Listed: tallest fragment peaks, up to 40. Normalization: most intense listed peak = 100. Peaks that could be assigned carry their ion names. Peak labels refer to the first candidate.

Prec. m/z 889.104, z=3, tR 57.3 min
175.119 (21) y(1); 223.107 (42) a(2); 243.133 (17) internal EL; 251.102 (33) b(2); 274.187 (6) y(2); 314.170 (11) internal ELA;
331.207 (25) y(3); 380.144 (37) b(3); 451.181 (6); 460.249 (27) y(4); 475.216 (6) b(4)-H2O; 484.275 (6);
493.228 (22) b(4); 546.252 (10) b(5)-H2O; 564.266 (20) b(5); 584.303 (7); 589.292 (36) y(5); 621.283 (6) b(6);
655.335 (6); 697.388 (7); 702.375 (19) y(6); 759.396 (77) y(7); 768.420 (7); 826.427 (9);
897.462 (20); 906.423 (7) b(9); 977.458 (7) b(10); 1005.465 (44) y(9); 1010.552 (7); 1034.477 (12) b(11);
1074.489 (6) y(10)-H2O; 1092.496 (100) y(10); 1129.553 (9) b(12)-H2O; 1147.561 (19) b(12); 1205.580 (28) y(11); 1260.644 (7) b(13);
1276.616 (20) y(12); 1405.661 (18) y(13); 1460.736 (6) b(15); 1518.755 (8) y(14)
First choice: SYELAGGDLAGLLEALSDMGLEEGVR - 99%
PTMs: none; Calculated mass: 2664.2953 Da; Explained intensity: 90%; Backbone bonds with an ion: 21 of 25; Species: Homo sapiens

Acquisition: The origin of the sample is Homo sapiens. Digestion was done with trypsin. Fragmented by HCD.